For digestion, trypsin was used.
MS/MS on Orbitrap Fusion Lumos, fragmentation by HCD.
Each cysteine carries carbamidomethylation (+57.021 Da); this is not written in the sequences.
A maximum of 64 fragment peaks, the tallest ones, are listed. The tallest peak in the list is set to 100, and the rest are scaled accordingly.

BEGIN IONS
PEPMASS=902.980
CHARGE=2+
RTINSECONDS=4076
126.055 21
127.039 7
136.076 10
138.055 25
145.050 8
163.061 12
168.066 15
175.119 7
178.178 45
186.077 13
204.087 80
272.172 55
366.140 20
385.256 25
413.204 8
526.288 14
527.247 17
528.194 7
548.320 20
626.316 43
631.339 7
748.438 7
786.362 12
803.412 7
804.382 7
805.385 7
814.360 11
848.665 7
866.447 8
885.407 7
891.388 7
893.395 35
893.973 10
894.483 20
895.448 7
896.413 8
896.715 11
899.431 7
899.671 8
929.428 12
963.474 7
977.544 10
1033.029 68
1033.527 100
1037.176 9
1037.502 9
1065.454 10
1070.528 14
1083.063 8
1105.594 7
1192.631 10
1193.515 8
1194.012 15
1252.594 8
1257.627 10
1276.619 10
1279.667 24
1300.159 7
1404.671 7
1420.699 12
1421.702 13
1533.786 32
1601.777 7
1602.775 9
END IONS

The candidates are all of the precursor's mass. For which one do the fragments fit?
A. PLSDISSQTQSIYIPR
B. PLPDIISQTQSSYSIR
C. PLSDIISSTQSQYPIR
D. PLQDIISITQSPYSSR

A
In terms of matched b and y ions, the counts are 14 for A, 1 for B, 8 for C and 1 for D.

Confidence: confident
Peak identities:
136.076	imm Y
175.119	y1
272.172	y2
385.256	y3
413.204	b4
526.288	b5
548.320	y4
748.438	y6
893.973	precursor-H2O(2+)
977.544	y8
1105.594	y9
1192.631	y10
1257.627	b12
1279.667	y11
1420.699	b13
1421.702	b13+i
1533.786	b14